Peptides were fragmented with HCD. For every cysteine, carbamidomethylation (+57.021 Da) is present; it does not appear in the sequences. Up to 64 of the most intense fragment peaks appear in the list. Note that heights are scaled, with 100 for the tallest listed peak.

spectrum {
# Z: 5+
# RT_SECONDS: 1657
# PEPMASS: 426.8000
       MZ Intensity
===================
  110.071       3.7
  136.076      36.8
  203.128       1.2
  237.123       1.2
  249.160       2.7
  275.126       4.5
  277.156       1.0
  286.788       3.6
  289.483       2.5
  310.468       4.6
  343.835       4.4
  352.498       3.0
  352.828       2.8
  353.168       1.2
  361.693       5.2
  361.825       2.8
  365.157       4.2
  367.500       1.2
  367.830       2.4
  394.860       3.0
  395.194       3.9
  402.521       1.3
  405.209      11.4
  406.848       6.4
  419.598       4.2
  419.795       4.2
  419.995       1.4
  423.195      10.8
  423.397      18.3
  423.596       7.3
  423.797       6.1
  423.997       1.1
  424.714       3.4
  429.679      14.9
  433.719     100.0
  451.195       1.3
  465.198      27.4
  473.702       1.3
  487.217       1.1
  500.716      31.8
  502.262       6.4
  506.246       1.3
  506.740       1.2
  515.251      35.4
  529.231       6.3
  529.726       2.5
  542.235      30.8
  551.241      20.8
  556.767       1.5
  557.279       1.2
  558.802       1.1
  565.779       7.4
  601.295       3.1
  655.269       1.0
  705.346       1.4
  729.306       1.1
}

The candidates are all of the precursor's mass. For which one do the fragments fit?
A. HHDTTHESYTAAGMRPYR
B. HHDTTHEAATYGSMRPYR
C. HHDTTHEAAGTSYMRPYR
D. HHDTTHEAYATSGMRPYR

B. Per candidate, the matched b and y ions number 7 for A, 18 for B, 12 for C and 12 for D.

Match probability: 90%
Identified fragments: 361.69 -> y5^2; 405.21 -> y6^2; 433.72 -> y7^2; 289.48 -> y7^3; 515.25 -> y8^2; 343.84 -> y8^3; 565.78 -> y9^2; 601.30 -> y10^2; 275.13 -> b2; 729.31 -> b6; 365.16 -> b6^2; 429.68 -> b7^2; 286.79 -> b7^3; 465.20 -> b8^2; 310.47 -> b8^3; 500.72 -> b9^2; 551.24 -> b10^2; 367.83 -> b10^3; 705.35 -> y5-NH3; 424.71 -> y7-H2O^2; 506.25 -> y8-H2O^2; 506.74 -> y8-NH3^2; 556.77 -> y9-H2O^2; 542.24 -> b10-H2O^2; 423.20 -> precursor-H2O^5; 423.40 -> precursor-NH3^5; 110.07 -> H immonium; 136.08 -> Y immonium; 423.60 -> precursor-NH3^5 13C; 423.80 -> precursor-NH3^5 13C2; 424.00 -> precursor-NH3^5 13C3